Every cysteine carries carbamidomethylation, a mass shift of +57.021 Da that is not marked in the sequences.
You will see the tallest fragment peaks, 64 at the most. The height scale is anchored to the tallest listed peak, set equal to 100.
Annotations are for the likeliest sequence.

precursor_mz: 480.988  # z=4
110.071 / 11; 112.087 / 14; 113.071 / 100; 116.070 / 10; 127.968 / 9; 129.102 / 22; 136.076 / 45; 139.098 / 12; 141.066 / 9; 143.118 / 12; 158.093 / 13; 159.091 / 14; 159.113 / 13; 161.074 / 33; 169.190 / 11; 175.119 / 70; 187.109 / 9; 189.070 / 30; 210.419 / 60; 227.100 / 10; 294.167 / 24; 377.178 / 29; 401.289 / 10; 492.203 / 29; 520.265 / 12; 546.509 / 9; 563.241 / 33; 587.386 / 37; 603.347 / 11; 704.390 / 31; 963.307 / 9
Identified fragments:
175.119: y1
563.241: y5
161.074: a2
189.070: b2
377.178: y3
492.203: y4
112.087: immonium R-17
158.093: y1-17
Likeliest peptide: GMADKLDKDTAVLADSDR
Match probability: 90%
Modifications: none
Backbone bonds with an ion: 5 of 17
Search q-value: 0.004
Precursor neutral mass: 1919.923 Da

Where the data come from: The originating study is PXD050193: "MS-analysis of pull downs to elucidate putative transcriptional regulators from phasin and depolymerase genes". This one is from Cupriavidus necator H16. The sample: strain: Re2058/pCB113 (derived from H16); material: promoter pull-down eluate from crude protein extract; medium: mineral salts medium with canola oil and urea; treatment: promoter DNA pull-down. Enzymatic digestion was performed using trypsin. MS/MS acquired on Q Exactive HF. Peaks come from MaxQuant's processed lists, in which most multiply charged fragments are given as 1+.